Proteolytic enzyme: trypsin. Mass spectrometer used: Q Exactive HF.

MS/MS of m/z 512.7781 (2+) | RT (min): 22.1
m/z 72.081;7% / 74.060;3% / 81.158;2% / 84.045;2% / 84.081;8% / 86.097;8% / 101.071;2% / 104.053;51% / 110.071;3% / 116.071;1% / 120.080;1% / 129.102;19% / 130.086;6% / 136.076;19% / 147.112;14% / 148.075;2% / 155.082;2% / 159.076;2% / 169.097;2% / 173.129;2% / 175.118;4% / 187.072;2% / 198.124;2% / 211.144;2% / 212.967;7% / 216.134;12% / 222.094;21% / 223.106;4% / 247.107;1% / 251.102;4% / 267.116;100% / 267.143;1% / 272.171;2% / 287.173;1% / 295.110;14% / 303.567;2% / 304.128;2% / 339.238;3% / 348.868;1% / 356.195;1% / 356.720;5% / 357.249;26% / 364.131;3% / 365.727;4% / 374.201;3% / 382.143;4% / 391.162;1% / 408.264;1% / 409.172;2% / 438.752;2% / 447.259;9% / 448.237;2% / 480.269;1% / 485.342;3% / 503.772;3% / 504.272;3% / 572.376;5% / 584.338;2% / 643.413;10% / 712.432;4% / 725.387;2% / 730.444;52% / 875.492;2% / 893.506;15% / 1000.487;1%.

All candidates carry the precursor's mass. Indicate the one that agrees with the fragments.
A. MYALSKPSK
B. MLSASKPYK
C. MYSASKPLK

Candidate C. How many b and y ions does each candidate match? 6 for A, 3 for B and 11 for C.

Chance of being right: 0.99
Fragment assignments:
147.112 y1
357.249 y3
485.342 y4
572.376 y5
643.413 y6
730.444 y7
365.727 y7++
893.506 y8
447.259 y8++
295.110 b2
382.143 b3
129.102 y1-H2O
130.086 y1-NH3
339.238 y3-H2O
712.432 y7-H2O
356.720 y7-H2O++
875.492 y8-H2O
364.131 b3-H2O
267.116 a2
503.772 precursor-H2O++
159.076 int(SA)
198.124 int(SK-H2O)
211.144 int(PL)
216.134 int(SK)
223.106 int(YS-CO)
251.102 int(YS)
287.173 int(ASK)
374.201 int(SASK)
409.172 int(YSAS)
84.081 imm(K-NH3)
86.097 imm(L/I)
104.053 imm(M)
136.076 imm(Y)
504.272 precursor-H2O++ iso1